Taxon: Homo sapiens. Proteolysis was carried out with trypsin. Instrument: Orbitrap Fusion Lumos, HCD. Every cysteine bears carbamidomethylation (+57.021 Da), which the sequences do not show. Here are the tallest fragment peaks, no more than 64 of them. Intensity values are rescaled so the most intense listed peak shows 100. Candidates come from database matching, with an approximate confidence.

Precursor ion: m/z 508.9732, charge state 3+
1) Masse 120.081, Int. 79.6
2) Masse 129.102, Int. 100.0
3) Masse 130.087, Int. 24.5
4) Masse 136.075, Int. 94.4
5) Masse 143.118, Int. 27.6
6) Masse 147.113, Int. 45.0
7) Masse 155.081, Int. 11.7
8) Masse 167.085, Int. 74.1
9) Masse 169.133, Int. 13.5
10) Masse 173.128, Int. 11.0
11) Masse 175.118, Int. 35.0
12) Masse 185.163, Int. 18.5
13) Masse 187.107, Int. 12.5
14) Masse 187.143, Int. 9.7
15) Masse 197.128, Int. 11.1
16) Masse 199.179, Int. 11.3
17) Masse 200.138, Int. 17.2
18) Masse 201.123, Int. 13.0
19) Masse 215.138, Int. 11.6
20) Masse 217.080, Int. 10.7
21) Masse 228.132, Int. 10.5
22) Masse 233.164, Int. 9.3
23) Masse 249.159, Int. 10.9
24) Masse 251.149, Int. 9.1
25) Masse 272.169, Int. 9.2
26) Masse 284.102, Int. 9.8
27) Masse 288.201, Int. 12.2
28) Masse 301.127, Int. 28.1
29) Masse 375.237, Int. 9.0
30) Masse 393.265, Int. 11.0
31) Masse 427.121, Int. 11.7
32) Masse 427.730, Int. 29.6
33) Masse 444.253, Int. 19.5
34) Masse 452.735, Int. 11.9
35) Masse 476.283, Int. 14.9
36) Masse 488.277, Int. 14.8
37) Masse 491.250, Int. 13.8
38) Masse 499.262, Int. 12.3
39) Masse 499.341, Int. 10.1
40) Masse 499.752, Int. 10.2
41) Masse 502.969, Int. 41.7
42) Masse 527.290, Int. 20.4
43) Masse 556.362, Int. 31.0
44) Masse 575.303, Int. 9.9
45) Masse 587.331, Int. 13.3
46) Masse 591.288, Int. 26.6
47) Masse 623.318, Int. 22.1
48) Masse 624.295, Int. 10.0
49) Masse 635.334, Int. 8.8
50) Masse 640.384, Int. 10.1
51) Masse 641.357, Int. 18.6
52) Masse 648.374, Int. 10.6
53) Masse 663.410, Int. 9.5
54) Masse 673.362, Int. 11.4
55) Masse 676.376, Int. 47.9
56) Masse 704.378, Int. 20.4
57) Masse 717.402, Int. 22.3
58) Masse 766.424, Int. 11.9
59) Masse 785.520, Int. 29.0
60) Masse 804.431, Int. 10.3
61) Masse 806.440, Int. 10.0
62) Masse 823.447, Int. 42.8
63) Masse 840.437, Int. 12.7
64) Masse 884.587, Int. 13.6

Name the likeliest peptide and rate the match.
QADVNLVNAKLLVK - 0.99

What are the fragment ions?
y1 = 147.113 | y7 = 785.520 | y7^2 = 393.265 | y8 = 884.587 | y9^2 = 499.341 | y10^2 = 556.362 | y12^2 = 663.410 | b10^2 = 527.290 | y1-H2O = 129.102 | y1-NH3 = 130.087 | b6-H2O = 623.318 | b6-NH3 = 624.295 | prec-H2O^3 = 502.969
Looks chimeric with: RVVYSAFLM(ox)ATPR (3+, m/z 509.61): y1 = 175.118 | y2 = 272.169 | y4 = 444.253 | y5 = 591.288 | b6 = 676.376 | y6 = 704.378 | b7 = 823.447